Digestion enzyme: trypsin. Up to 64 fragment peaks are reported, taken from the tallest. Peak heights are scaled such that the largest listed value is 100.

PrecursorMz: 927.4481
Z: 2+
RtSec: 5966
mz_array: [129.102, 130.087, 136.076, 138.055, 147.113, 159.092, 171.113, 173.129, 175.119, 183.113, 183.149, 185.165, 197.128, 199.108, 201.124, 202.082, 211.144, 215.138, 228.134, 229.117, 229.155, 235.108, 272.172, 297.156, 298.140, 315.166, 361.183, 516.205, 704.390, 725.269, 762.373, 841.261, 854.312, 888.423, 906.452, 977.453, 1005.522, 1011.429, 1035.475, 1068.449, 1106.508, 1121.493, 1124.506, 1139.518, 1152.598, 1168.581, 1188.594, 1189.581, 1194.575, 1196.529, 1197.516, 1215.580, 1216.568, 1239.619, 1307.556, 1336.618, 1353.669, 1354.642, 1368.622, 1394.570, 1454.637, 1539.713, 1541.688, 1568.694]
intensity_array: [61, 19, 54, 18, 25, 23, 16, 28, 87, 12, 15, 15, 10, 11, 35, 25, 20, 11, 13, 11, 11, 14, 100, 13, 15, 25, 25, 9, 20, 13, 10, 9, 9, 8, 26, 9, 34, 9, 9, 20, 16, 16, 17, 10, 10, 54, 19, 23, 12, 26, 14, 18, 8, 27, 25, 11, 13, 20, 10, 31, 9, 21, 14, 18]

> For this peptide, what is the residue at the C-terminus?
Arginine [R].

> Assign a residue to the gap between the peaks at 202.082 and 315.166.
The step is 113.084; leucine or isoleucine (L/I) has residue mass 113.084 and matches it.

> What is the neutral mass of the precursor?
The m/z less the proton mass (1.00728), all multiplied by 2, is 1852.882 Da.

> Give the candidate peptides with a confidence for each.
NSIGENAYVSDEIVTSR
Confidence: 99%
Lower-ranked matches: none close

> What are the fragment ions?
ion	m/z
y1	175.119
y6	704.390
y8	906.452
y9	1005.522
y10	1168.581
y11	1239.619
y12	1353.669
y14	1539.713
b2	202.082
b3	315.166
b10	1035.475
b3-H2O	297.156
b3-NH3	298.140
imm Y	136.076

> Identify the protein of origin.
PwLAP aminopeptidase (M17 family) (A0A5K4F847), residues 371 to 387; number of other genes with the same peptide: 2.

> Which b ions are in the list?
b2, b3 and b10.